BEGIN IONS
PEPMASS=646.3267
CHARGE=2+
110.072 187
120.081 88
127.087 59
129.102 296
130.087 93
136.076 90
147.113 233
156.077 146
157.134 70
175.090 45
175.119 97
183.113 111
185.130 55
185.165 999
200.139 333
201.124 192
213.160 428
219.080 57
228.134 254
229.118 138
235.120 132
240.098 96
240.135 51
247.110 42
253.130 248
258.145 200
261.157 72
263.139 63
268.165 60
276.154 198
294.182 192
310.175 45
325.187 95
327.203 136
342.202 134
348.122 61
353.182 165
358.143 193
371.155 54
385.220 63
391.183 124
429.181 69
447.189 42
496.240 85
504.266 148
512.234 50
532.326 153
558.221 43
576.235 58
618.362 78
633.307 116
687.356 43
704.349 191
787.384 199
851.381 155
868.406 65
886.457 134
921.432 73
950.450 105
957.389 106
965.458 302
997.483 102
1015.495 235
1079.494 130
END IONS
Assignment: LVEVM(ox)AELDEK
Assignment confidence: 99%
Mods: oxidation on M5
Calculated monoisotopic mass: 1290.6377 Da
Explained intensity: 47%
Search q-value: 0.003
Observed mass: 1290.639 Da
Annotation:
147.11,y1
276.15,y2
391.18,y3
504.27,y4
633.31,y5
704.35,y6
851.38,y7
950.45,y8
1079.49,y9
213.16,b2
342.20,b3
129.10,y1-H2O
130.09,y1-NH3
258.15,y2-H2O
787.38,y7-CH4SO
886.46,y8-CH4SO
1015.50,y9-CH4SO
185.17,a2
348.12,internal M(ox)AE
447.19,internal EVM(ox)A

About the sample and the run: The study's record names Spodoptera frugiperda and Trichoplusia ni. Conditions of this sample: strain: Sf21; material: cells; extract: tryptic peptides, high pH reversed-phase prefractionated; method: MaxQuant Andromeda peak list, HCD FTMS. Peptides were generated by digestion with trypsin. These are deconvoluted peaks, so an ion of higher charge, the precursor included, can appear at its 1+ m/z.